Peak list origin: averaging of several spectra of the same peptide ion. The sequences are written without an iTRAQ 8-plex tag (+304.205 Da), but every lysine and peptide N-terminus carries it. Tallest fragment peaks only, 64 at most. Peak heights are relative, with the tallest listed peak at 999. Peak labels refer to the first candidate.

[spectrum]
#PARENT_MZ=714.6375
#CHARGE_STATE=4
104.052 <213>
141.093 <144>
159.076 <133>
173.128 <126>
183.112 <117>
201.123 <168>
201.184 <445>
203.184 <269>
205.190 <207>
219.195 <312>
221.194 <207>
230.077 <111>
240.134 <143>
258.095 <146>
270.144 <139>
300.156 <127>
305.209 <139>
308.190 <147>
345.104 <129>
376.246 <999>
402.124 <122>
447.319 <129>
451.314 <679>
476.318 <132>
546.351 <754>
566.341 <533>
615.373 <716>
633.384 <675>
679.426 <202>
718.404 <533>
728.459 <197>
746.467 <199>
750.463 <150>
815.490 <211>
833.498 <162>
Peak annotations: 451.314 [y_1 +K]; 566.341 [y_2 +D]; 679.426 [y_3 +I]; 750.463 [y_4 +A]; 376.246 [b_1 +A]; 546.351 [b_3 +VA]; 633.384 [b_4 +S]; 746.467 [b_5 +I]; 833.498 [b_6 +S]; 615.373 [b_4-H2O]; 728.459 [b_5-H2O]; 815.490 [b_6-H2O]; 447.319 [a_2]; 159.076 [internal AS]; 173.128 [internal SI-CO]; 183.112 [internal SI-H2O]; 201.123 [internal SI]; 230.077 [internal ND]; 300.156 [internal IAD]; 345.104 [internal NDD]; 402.124 [internal GNDD]; 104.052 [M immonium]; 305.209 [intact tag]
Candidate sequences:
1) AVASISAGNDDLIGSMIADAIDK [0.90]
PTMs: only the fixed ones
Chemical formula: C108[13C]14H207N31[15N]2O42S
Monoisotopic mass: 2854.5207 Da
Matched intensity: 71%
Bond coverage: 9 of 22
Taxon: Arabidopsis thaliana
Order not fixed by the main ion series: V2-A3, A7-D19

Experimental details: Material from Arabidopsis thaliana was analysed. Fragmented by HCD.